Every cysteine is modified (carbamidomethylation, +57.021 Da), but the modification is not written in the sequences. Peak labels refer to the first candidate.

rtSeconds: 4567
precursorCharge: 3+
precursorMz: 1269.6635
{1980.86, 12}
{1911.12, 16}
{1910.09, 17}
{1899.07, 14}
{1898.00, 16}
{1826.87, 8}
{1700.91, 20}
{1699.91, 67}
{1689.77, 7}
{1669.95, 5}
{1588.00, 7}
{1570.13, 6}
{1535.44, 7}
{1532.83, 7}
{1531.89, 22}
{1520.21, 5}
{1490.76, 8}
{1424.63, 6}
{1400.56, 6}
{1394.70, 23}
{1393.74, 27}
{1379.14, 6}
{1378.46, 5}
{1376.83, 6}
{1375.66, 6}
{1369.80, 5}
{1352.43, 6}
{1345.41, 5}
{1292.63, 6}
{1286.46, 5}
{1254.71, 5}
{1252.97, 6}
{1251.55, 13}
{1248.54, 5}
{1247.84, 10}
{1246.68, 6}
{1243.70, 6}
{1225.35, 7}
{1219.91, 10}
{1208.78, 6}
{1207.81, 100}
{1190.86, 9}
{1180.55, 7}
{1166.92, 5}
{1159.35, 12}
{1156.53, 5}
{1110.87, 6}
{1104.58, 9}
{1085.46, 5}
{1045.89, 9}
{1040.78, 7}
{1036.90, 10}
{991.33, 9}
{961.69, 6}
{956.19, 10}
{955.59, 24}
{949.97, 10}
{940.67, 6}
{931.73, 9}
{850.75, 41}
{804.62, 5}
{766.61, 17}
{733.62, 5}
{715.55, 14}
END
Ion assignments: {"804.62": "y8", "1246.68": "y12", "1531.89": "y15", "766.61": "y15^2+", "1699.91": "y17", "850.75": "y17^2+", "1910.09": "y19", "955.59": "y19^2+", "991.33": "y20^2+", "1110.87": "y23^2+", "1159.35": "y24^2+", "1207.81": "y25^2+", "1352.43": "y28^2+", "1104.58": "b9", "1292.63": "b11", "1393.74": "b12", "1490.76": "b13", "1826.87": "b17", "1898.00": "b18", "949.97": "b18^2+", "715.55": "y7-H2O", "1375.66": "b12-H2O", "940.67": "b18-H2O^2+", "1394.70": "b12 M+1", "1532.83": "y15 M+1", "1700.91": "y17 M+1", "1899.07": "b18 M+1", "1911.12": "y19 M+1"}
Peptide: KGEDLDFWLSTTPPPAAAPIPAPSTEELAASTITSPK
Certainty: high
Also possible: none in contention
Modifications: none | Monoisotopic mass: 3805.9302 Da | Mass error: +10.1 ppm | Matched intensity: 68% | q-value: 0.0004 | Source protein: AP-3 complex subunit delta-1 (Ap3d1, O54774) | Organism: Mus musculus

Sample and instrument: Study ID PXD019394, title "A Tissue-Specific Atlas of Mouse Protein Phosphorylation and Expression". Source organism: Mus musculus. Sample conditions: run type: fraction series; material: brain; extract: whole proteome, in-gel tryptic digest; fraction: 4. Proteins were proteolysed with trypsin. The instrument in this experiment was LTQ Orbitrap; ions were fragmented by CID. MS2 resolution: low (0.5 m/z tolerance).